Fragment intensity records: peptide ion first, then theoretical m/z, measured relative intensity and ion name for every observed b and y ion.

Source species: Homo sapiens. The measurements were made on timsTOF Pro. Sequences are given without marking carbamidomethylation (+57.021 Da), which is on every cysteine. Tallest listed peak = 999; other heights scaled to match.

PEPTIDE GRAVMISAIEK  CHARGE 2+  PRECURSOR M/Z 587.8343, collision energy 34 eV
791.43 <999> <y(7)+>
786.43 <774> <b(8)+>
628.36 <682> <b(6)+>
899.51 <682> <b(9)+>
1028.56 <633> <b(10)+>
285.17 <624> <b(3)+>
961.54 <599> <y(9)+>
276.16 <583> <y(2)+>
715.39 <575> <b(7)+>
547.31 <524> <y(5)+>
515.28 <433> <b(5)+>

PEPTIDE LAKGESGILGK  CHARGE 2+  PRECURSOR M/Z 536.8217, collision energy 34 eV
703.40 <999> <y(7)+>
643.34 <807> <b(7)+>
370.24 <716> <b(4)+>
760.42 <708> <y(8)+>
574.36 <599> <y(6)+>
317.22 <575> <y(3)+>
499.29 <541> <b(5)+>
869.51 <508> <b(9)+>
756.43 <483> <b(8)+>
959.55 <483> <y(10)+>
586.32 <433> <b(6)+>
888.51 <275> <y(9)+>
926.53 <166> <b(10)+>

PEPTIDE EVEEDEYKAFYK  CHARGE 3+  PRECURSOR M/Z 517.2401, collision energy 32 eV
528.28 <999> <y(4)+>
310.18 <908> <y(2)+>
410.22 <661> <y(6)++>
948.48 <570> <y(7)+>
656.38 <528> <y(5)+>
457.24 <387> <y(3)+>
819.44 <183> <y(6)+>
532.26 <176> <y(8)++>
1063.51 <162> <y(8)+>

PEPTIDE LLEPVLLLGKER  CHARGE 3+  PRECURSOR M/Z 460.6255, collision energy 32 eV
828.53 <999> <y(7)+>
489.28 <858> <y(4)+>
715.45 <647> <y(6)+>
602.36 <640> <y(5)+>
665.42 <640> <b(6)+>
512.83 <468> <y(9)++>
603.38 <461> <b(11)++>
304.16 <448> <y(2)+>
552.34 <448> <b(5)+>
927.60 <365> <y(8)+>
1024.65 <346> <y(9)+>
432.26 <327> <y(3)+>

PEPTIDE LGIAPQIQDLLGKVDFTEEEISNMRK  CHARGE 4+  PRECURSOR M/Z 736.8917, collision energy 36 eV
635.33 <999> <y(5)+>
1062.54 <830> <y(18)++>
284.20 <724> <b(3)+>
749.85 <693> <y(12)++>
748.41 <645> <y(6)+>
318.17 <619> <y(5)++>
355.23 <523> <b(4)+>
1005.02 <470> <y(17)++>
799.38 <455> <y(13)++>
936.51 <433> <b(9)+>
580.35 <423> <b(6)+>
1183.11 <402> <y(20)++>
1135.54 <391> <y(9)+>
503.75 <380> <y(8)++>
877.46 <328> <y(7)+>
548.30 <291> <y(4)+>
1247.14 <275> <y(21)++>
1295.66 <264> <y(22)++>
1126.56 <259> <y(19)++>
863.43 <233> <y(14)++>
891.94 <222> <y(15)++>
1006.50 <217> <y(8)+>
1236.59 <190> <y(10)+>

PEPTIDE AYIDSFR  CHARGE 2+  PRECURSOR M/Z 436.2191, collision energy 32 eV
409.22 <999> <y(3)+>
524.25 <917> <y(4)+>
637.33 <859> <y(5)+>
800.39 <793> <y(6)+>
235.11 <289> <b(2)+>

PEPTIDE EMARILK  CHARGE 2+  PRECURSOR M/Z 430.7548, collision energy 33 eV
488.23 <999> <b(4)+>
601.31 <304> <b(5)+>
373.28 <198> <y(3)+>
261.09 <148> <b(2)+>
714.40 <98> <b(6)+>
731.46 <98> <y(6)+>
332.13 <86> <b(3)+>

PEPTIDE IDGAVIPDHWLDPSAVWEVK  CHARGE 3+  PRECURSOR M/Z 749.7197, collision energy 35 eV
1010.02 <999> <y(18)++>
456.25 <531> <b(5)+>
552.78 <483> <b(10)++>
357.18 <457> <b(4)+>
458.25 <454> <y(8)++>
1067.53 <428> <y(19)++>
981.51 <373> <y(17)++>
839.91 <362> <y(14)++>
896.46 <362> <y(15)++>
229.12 <359> <b(2)+>
569.33 <304> <b(6)+>
1104.55 <260> <b(10)+>
561.30 <252> <y(4)+>
660.37 <227> <y(5)+>
375.22 <223> <y(3)+>
945.99 <223> <y(16)++>
915.49 <194> <y(8)+>
794.39 <143> <b(15)++>
1143.60 <135> <y(10)+>
1030.52 <132> <y(9)+>
286.14 <88> <b(3)+>
818.44 <33> <y(7)+>

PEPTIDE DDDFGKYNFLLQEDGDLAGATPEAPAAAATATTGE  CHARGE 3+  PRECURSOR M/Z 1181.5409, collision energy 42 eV
1160.54 <999> <y(13)+>
1028.96 <769> <b(18)++>
551.73 <762> <b(9)++>
1092.99 <710> <b(20)++>
960.46 <657> <y(11)+>
478.21 <598> <y(5)+>
841.34 <572> <b(7)+>
407.18 <513> <y(4)+>
1143.51 <473> <b(21)++>
1340.61 <434> <b(25)++>
650.30 <427> <y(7)+>
1257.60 <335> <y(14)+>
955.38 <329> <b(8)+>
721.34 <309> <y(8)+>
346.09 <256> <b(3)+>
1358.64 <250> <y(15)+>
1031.50 <171> <y(12)+>

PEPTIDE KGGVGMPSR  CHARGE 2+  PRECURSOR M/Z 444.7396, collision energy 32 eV
760.38 <999> <y(8)+>
359.20 <977> <y(3)+>
646.33 <666> <y(6)+>
490.24 <611> <y(4)+>
703.36 <366> <y(7)+>
547.27 <322> <y(5)+>

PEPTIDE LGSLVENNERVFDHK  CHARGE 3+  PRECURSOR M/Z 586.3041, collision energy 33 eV
693.84 <999> <y(11)++>
750.38 <644> <y(12)++>
579.79 <603> <y(9)++>
258.14 <567> <b(3)+>
284.17 <514> <y(2)+>
793.90 <514> <y(13)++>
546.27 <443> <y(4)+>
822.41 <438> <y(14)++>
644.31 <343> <y(10)++>

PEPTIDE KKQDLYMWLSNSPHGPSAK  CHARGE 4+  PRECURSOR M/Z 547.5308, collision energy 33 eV
402.23 <999> <y(4)+>
596.32 <461> <y(6)+>
776.43 <457> <b(6)+>
693.37 <380> <y(7)+>
1094.56 <316> <y(11)+>
500.28 <271> <b(4)+>
491.24 <258> <y(10)++>
706.34 <253> <y(13)++>
647.34 <212> <b(10)++>
613.37 <176> <b(5)+>
907.47 <50> <b(7)+>
981.47 <50> <y(10)+>
1280.64 <41> <y(12)+>

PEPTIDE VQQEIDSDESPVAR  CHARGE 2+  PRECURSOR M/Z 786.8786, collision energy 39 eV
713.35 <999> <b(6)+>
442.28 <685> <y(4)+>
860.41 <685> <y(8)+>
658.35 <656> <y(6)+>
1088.52 <333> <y(10)+>

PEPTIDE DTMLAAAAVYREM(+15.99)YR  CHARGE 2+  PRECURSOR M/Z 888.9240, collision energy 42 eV
674.32 <999> <b(7)+>
1245.60 <776> <y(10)+>
745.35 <758> <b(8)+>
532.24 <482> <b(5)+>
1174.57 <366> <y(9)+>
1602.73 <366> <b(14)+>
1103.53 <330> <y(8)+>